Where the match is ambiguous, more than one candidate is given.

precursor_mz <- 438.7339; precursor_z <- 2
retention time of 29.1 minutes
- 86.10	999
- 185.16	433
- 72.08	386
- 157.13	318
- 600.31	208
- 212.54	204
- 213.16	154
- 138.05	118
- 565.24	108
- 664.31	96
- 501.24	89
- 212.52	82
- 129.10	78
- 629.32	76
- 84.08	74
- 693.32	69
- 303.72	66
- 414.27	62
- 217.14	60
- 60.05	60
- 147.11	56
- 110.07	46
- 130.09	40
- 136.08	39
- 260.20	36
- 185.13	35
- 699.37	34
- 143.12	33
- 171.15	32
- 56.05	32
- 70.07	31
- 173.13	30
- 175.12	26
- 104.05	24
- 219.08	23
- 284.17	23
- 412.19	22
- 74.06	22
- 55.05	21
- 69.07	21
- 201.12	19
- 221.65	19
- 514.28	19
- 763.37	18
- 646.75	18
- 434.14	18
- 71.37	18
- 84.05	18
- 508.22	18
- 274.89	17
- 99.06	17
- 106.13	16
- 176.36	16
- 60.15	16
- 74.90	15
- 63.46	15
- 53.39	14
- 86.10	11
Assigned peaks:
72.08: Imm-V
84.05: Imm-E-H2O
86.10: Imm-L/I
104.05: Imm-M
175.12: y1+
185.16: a2+
213.16: b2+
501.24: y5-CH4SO+
508.22: y4+
565.24: y5+
600.31: y6-CH4SO+
664.31: y6+
763.37: y7+
Possible identities:
1. LVVGGM(+15.99)ER 99%
Mods: oxidation on M6
Elemental formula: C36H65N11O12S
Precursor mass error: -0.3 ppm
Share of listed intensity explained: 55%
Bonds covered: 5 of 7
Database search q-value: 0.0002
Observed mass: 875.453 Da
Order taken from the database: G5-E7

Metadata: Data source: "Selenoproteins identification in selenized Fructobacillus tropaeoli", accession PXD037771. The sample is from Fructobacillus tropaeoli. Conditions of this sample: strain: CRL 2034; material: cell-free extract; medium: MRSf; time: 24 h growth; extract: size-exclusion chromatography selenium peak fraction, trypsin digest. Cleavage enzyme: trypsin. How were the spectra acquired? On Q Exactive HF, using HCD.